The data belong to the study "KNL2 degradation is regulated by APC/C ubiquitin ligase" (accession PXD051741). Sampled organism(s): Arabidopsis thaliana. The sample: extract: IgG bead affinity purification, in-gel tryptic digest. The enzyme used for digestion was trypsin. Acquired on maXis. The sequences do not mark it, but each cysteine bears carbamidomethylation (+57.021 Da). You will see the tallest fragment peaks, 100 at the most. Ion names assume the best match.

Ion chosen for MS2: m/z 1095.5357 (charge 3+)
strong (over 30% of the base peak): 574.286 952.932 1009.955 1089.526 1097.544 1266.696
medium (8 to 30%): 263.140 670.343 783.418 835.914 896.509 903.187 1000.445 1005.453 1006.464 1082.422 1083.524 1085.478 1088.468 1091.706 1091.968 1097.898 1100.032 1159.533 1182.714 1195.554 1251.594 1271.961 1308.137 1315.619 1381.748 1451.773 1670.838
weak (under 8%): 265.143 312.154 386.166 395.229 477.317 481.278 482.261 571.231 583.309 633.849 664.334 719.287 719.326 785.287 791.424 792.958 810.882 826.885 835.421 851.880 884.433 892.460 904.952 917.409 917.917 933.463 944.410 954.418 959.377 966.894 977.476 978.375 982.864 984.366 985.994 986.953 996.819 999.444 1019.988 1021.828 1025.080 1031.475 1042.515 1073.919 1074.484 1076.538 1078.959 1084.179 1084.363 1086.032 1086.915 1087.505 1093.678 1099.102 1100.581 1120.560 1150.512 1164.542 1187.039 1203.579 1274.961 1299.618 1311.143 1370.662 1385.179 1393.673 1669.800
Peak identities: 395.23 (y3); 482.26 (y4); 583.31 (y5); 633.85 (y12^2); 670.34 (y6); 783.42 (y7); 896.51 (y8); 917.41 (b16^2); 917.92 (b16^2 isotope); 944.41 (b17-NH3^2); 952.93 (b17^2); 1009.96 (b18^2); 1089.53 (prec-H2O^3); 1100.03 (y21^2); 1150.51 (b21-H2O^2); 1159.53 (b21^2); 1164.54 (y22^2); 1251.59 (b23^2); 1266.70 (y12); 1299.62 (b24-NH3^2); 1308.14 (b24^2); 1315.62 (b11); 1393.67 (b26-NH3^2); 1451.77 (y14)
Call: IWTRPSESETQTNSSEANPTTALLSTSFTK 90%
Calculated mass: 3283.5844 Da
Error: +0.3 ppm
Explained intensity: 37%
Neutral mass: 3283.585 Da